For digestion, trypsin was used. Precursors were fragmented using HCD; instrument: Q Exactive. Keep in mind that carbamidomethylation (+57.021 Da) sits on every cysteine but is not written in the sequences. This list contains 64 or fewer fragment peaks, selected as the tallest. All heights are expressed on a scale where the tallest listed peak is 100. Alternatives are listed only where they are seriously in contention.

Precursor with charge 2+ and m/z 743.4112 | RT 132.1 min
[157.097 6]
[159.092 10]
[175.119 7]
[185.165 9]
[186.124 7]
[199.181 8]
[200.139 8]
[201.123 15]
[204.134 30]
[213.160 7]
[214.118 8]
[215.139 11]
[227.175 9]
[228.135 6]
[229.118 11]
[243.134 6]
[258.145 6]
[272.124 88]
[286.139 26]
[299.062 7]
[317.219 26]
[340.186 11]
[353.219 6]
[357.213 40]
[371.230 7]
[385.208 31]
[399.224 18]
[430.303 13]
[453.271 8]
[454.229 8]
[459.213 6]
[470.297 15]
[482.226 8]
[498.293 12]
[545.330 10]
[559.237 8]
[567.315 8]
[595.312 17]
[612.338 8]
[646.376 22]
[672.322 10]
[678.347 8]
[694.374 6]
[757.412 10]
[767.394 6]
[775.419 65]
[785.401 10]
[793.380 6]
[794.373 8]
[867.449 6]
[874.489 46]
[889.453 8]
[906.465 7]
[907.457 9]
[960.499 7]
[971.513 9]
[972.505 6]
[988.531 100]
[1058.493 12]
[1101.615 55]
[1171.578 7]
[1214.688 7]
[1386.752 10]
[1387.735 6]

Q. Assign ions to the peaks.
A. [(204.134, "y2"), (317.219, "y3"), (430.303, "y4"), (545.330, "y5"), (646.376, "y6"), (775.419, "y7"), (874.489, "y8"), (988.531, "y9"), (1101.615, "y10"), (1386.752, "y13"), (157.097, "b2"), (272.124, "b3"), (385.208, "b4"), (498.293, "b5"), (612.338, "b6"), (186.124, "y2-H2O"), (757.412, "y7-H2O"), (971.513, "y9-NH3"), (595.312, "b6-NH3"), (694.374, "b7-NH3"), (357.213, "a4"), (470.297, "a5"), (199.181, "internal LL-CO"), (200.139, "internal LN-CO"), (201.123, "internal DL-CO"), (214.118, "internal NV"), (227.175, "internal LL"), (228.135, "internal LN"), (229.118, "internal DL"), (286.139, "internal GDL"), (399.224, "internal GDLL")]

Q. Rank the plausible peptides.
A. VGDLLNVETDILGK (0.99)

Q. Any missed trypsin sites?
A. No, none.

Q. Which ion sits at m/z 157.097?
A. The ion at m/z 157.097 is b2, corresponding to the first 2 residues (VG), charge 1+.